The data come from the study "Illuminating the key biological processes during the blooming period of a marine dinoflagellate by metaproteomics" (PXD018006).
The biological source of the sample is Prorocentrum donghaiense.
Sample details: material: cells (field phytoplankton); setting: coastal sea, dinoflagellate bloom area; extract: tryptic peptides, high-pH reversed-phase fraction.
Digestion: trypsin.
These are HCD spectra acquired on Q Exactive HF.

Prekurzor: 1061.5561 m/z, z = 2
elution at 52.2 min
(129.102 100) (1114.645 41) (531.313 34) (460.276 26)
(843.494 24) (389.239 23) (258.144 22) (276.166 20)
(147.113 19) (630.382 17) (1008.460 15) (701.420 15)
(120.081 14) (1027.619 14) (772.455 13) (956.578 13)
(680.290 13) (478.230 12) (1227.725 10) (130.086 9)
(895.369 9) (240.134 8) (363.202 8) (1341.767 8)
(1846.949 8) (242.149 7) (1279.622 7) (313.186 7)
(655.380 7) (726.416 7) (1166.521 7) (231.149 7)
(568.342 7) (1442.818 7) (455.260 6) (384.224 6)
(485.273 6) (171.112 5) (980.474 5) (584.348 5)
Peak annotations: {"y1": 147.113, "y3": 389.239, "y4": 460.276, "y5": 531.313, "y6": 630.382, "y7": 701.420, "y8": 772.455, "y9": 843.494, "y10": 956.578, "y11": 1027.619, "y12": 1114.645, "y13": 1227.725, "y14": 1341.767, "y15": 1442.818, "b2": 276.166, "b3": 363.202, "b4": 478.230, "b6": 680.290, "b8": 895.369, "b9": 1008.460, "b11": 1166.521, "b12": 1279.622, "b19": 1846.949, "y1-18": 129.102, "y1-17": 130.086, "y2-18": 258.144, "int(AV)": 171.112, "int(AAV)": 242.149, "int(AAAV)": 313.186, "Imm-F": 120.081}
What it could be:
  FKSDSDTNISAIAAAVAAIEK 0.99
Formula: C92H152N24O33
Monoisotopic mass: 2121.0954 Da
Matched intensity: 89%
Bond coverage: 18 of 20
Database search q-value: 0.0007
Measured neutral mass: 2121.098 Da